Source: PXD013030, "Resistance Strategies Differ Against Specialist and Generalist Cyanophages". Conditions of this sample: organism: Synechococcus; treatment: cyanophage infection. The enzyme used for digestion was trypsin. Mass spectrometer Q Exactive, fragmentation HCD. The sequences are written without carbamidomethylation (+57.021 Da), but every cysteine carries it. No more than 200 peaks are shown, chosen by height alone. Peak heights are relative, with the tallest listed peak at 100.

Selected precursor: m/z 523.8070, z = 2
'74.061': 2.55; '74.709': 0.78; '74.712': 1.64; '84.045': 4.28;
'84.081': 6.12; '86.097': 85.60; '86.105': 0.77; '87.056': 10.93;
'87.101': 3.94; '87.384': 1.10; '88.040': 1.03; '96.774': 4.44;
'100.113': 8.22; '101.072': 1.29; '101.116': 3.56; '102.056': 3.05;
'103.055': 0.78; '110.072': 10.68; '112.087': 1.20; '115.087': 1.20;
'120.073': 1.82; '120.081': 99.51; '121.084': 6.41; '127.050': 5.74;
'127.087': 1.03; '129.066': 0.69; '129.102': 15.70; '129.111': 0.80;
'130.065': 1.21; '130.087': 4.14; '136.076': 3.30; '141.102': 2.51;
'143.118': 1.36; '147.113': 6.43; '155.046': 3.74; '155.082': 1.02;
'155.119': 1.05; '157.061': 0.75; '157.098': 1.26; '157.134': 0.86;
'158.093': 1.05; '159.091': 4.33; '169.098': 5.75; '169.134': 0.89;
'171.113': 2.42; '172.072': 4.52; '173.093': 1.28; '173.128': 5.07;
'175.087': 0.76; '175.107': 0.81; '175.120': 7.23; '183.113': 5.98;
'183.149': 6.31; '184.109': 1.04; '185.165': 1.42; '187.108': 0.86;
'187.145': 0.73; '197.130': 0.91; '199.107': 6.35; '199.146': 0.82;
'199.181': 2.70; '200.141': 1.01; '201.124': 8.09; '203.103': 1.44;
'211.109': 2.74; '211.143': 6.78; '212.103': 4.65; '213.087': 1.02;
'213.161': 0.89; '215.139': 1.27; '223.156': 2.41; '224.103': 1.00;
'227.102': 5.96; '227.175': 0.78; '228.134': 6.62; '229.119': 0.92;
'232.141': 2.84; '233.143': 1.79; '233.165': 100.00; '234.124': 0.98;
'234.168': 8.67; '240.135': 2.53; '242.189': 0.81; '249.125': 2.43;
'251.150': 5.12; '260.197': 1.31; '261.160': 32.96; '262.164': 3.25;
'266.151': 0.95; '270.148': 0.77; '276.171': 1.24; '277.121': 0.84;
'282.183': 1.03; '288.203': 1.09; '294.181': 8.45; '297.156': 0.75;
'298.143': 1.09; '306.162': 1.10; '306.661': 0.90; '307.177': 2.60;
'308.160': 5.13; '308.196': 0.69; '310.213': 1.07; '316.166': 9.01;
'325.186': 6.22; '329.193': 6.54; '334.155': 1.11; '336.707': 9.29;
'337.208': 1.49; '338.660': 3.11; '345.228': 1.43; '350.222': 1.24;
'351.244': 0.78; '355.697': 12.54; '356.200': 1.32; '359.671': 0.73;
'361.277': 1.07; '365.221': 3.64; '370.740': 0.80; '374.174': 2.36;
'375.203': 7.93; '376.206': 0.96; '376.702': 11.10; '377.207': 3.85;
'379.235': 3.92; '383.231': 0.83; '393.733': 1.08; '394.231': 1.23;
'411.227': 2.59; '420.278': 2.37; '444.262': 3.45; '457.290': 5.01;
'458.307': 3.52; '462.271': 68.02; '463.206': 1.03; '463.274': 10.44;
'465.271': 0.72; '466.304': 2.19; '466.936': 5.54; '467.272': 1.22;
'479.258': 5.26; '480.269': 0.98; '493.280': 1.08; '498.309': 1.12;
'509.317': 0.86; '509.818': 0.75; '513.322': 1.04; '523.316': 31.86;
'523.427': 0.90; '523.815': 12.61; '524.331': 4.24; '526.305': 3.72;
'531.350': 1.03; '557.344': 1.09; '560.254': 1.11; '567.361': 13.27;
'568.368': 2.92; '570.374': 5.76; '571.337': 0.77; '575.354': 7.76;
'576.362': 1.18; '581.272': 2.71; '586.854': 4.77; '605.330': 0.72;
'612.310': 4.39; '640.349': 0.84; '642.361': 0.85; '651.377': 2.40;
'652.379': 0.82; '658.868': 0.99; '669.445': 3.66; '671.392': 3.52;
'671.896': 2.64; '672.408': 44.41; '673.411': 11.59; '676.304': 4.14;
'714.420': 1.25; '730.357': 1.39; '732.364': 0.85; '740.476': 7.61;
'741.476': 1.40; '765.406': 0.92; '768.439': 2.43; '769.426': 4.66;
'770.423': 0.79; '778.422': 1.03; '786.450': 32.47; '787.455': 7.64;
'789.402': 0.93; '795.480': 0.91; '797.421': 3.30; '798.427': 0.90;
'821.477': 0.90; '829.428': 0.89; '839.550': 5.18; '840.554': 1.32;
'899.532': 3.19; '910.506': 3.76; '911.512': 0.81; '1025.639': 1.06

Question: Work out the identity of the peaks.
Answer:
  84.081 imm(K-NH3)
  86.097 imm(L/I)
  87.056 imm(N)
  87.101 imm(L/I) 13C
  120.081 imm(F)
  121.084 imm(F) 13C
  129.102 y1-H2O
  130.087 y1-NH3
  141.102 internal PA-CO
  147.113 y1
  169.098 internal PA
  183.149 internal PI-CO
  184.109 internal NP-CO
  200.141 internal LN-CO
  211.143 internal PI
  212.103 internal NP
  228.134 internal LN
  233.165 a2
  234.168 a2 13C
  261.160 b2
  262.164 b2 13C
  276.171 y2-H2O
  282.183 internal IPA
  294.181 y2
  308.196 internal PIP
  316.166 internal PAF
  325.186 internal LNP
  336.707 y6^2
  337.208 y6^2 13C
  365.221 y3
  375.203 b3
  376.206 b3 13C
  379.235 internal PIPA
  393.733 y7^2
  444.262 y4-H2O
  462.271 y4
  463.274 y4 13C
  526.305 internal PIPAF
  575.354 y5
  576.362 y5 13C
  672.408 y6
  673.411 y6 13C
  769.426 y7-NH3
  770.423 y7-NH3 13C
  786.450 y7
  787.455 y7 13C
  899.532 y8

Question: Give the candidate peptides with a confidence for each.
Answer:
* FLNPIPAFK 0.99

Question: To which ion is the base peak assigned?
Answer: Ion a2 is the peak at m/z 233.165: the first 2 residues (FL), charge 1+, minus CO.